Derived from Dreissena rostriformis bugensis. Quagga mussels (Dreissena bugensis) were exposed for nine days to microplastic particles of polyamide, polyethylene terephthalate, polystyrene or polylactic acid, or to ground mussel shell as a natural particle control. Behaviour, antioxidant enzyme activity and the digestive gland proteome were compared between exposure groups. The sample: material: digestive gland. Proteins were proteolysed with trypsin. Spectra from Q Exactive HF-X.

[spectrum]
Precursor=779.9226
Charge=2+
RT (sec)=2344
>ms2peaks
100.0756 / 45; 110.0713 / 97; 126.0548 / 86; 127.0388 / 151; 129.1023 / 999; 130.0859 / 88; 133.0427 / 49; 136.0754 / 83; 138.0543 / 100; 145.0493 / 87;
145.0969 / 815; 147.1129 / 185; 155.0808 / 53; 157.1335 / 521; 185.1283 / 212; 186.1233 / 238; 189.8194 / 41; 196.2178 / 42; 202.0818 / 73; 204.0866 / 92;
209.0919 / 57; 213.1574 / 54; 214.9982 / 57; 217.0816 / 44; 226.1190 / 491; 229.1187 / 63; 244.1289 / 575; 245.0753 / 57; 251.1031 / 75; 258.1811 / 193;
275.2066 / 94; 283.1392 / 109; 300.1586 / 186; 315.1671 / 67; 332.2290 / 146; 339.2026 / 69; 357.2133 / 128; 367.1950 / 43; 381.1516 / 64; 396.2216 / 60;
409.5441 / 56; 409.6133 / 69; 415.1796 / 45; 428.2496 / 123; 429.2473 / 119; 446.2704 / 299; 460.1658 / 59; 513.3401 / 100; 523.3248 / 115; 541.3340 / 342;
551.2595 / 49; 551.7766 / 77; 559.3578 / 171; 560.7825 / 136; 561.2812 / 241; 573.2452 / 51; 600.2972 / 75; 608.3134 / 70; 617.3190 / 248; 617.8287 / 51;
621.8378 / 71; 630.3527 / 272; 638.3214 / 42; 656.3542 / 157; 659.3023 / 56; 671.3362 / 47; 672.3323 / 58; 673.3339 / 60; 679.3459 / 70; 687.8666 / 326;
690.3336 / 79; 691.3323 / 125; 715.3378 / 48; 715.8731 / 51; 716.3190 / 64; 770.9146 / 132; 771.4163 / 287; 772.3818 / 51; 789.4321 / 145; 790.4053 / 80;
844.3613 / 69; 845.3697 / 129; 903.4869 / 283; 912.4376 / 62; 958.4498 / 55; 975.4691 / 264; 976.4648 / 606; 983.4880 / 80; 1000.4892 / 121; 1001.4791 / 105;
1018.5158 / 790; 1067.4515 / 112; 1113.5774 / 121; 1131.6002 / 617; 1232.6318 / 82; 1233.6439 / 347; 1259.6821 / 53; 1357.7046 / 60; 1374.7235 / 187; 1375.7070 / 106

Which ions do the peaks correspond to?
129.1023 is y1-H2O | 1018.5158 is y9 | 1131.6002 is y10 | 244.1289 is internal DK | 157.1335 is a2 | 541.3340 is b5 | 687.8666 is y12^2+ | 446.2704 is y4 | 771.4163 is precursor-NH3^2+ | 903.4869 is y8 | 630.3527 is y11^2+ | 186.1233 is internal GK | 185.1283 is b2 | 258.1811 is y2-NH3 | 1374.7235 is y12 | 300.1586 is b3 | 147.1129 is y1 | 559.3578 is y5 | 656.3542 is b6 | 332.2290 is y3 | 770.9146 is precursor-H2O^2+ | 357.2133 is internal IDK | 428.2496 is b4 | 1000.4892 is b9 | 1113.5774 is b10 | 429.2473 is y4-NH3 | 523.3248 is b5-H2O | 1001.4791 is y9-NH3 | 513.3401 is a5 | 275.2066 is y2 | 130.0859 is y1-NH3 | 621.8378 is y11-NH3^2+ | 679.3459 is y12-NH3^2+ | 229.1187 is internal ID | 1357.7046 is y12-NH3 | 460.1658 is internal DNTE | 1259.6821 is y11

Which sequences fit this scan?
AIDKLDNTEINGKK
Estimated confidence: very high, 99%

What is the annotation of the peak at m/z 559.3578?
m/z 559.3578 is labelled y5, which refers to the last 5 residues (INGKK), charge 1+.